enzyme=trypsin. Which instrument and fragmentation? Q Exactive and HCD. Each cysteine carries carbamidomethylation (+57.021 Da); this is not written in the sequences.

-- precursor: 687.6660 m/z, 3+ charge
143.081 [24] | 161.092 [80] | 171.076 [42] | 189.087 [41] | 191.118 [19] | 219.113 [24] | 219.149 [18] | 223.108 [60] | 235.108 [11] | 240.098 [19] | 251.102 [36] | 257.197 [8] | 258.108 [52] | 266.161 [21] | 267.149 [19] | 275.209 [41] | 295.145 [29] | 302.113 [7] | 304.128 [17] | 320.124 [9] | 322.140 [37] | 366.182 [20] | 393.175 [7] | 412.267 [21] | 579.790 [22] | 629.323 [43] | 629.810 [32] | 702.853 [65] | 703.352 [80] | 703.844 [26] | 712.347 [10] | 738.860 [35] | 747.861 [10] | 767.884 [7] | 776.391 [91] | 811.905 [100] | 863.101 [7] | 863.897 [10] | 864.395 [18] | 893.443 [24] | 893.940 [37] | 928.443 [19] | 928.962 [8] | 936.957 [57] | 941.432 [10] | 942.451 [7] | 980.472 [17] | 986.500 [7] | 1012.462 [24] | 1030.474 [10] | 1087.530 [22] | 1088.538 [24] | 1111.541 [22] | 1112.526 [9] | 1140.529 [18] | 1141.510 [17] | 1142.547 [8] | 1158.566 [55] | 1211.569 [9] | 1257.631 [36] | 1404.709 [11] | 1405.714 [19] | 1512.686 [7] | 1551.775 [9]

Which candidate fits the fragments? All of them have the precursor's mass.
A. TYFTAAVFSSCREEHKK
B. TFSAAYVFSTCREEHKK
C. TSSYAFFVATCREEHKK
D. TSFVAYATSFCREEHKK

Which one? C, TSSYAFFVATCREEHKK.

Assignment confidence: 99%
Identified fragments: 161.092 [a_2] | 171.076 [b_2-H2O] | 189.087 [b_2] | 191.118 [int. AF-CO] | 219.113 [int. AF] | 223.108 [int. SY-CO] | 235.108 [int. YA] | 251.102 [int. SY] | 257.197 [y_2-H2O] | 258.108 [b_3-H2O] | 266.161 [int. HK] | 267.149 [int. FF-CO] | 275.209 [y_2] | 295.145 [int. FF] | 304.128 [int. SYA-H2O] | 322.140 [int. SYA] | 366.182 [int. AFF] | 412.267 [y_3] | 579.790 [y_9^2+] | 629.323 [y_10^2+] | 702.853 [y_11^2+] | 703.352 [y_11^2+ 13C] | 767.884 [y_12-NH3^2+] | 776.391 [y_12^2+] | 811.905 [y_13^2+] | 893.443 [y_14^2+] | 893.940 [y_14^2+ 13C] | 928.443 [y_15-NH3^2+] | 936.957 [y_15^2+] | 980.472 [y_16^2+] | 1087.530 [y_8] | 1088.538 [y_8 13C] | 1158.566 [y_9] | 1257.631 [y_10] | 1404.709 [y_11] | 1405.714 [y_11 13C] | 1551.775 [y_12]